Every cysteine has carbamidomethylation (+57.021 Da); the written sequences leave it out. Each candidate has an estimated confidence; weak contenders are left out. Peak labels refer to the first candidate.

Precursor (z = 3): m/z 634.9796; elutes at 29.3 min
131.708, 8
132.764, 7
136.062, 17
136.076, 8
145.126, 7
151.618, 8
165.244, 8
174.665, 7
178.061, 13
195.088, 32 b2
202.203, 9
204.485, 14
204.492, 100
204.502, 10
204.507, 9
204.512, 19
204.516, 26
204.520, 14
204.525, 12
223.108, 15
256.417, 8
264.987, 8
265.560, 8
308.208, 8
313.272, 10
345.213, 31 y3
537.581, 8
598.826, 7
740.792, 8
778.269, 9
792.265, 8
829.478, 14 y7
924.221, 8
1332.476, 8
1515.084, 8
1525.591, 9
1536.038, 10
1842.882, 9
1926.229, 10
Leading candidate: GHSASASM(ox)ETVEQVKPTK (prob. 0.60)

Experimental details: Proteins were subjected to digestion with trypsin. The instrument was Q Exactive.